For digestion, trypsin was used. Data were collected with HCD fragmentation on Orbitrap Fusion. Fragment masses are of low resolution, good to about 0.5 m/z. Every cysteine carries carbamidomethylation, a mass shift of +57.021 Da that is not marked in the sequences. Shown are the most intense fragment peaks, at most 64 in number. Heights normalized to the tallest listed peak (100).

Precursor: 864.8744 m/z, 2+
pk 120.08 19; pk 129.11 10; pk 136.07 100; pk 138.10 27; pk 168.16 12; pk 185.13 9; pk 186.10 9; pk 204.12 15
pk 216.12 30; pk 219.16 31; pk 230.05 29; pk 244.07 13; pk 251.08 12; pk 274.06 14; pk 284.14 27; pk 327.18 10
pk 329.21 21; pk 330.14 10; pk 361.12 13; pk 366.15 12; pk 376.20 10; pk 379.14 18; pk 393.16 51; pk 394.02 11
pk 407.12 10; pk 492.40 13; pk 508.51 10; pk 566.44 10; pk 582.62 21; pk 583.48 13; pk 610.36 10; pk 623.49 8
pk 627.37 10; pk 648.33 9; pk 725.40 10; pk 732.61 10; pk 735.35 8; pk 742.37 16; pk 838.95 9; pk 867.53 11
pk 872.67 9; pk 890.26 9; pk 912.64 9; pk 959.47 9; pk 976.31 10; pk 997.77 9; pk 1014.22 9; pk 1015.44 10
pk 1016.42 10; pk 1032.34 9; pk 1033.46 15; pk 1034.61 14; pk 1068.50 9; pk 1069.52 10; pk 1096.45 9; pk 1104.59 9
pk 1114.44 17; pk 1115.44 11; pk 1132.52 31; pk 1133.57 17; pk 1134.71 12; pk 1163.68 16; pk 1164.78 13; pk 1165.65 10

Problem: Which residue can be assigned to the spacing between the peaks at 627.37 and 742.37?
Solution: That is a gap of 115.00, so it matches aspartate (D) (residue mass 115.03).

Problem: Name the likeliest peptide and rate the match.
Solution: NDYFSDFSGVYSQIS [99%]

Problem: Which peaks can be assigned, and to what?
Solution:
  120.08 immonium F
  136.07 immonium Y
  219.16 y2
  230.05 b2
  329.21 y3-H2O
  376.20 b3-NH3
  393.16 b3
  394.02 b3 M+1
  627.37 b5
  742.37 b6
  959.47 b8-NH3
  976.31 b8
  1015.44 b9-H2O
  1033.46 b9
  1114.44 b10-H2O
  1132.52 b10
  1133.57 b10 M+1

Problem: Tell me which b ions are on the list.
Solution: b2, b3, b5, b6, b8, b9 and b10.

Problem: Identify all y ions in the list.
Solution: y2.

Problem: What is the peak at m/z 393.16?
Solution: m/z 393.16 corresponds to b3, i.e. the first 3 residues (NDY), charge 1+.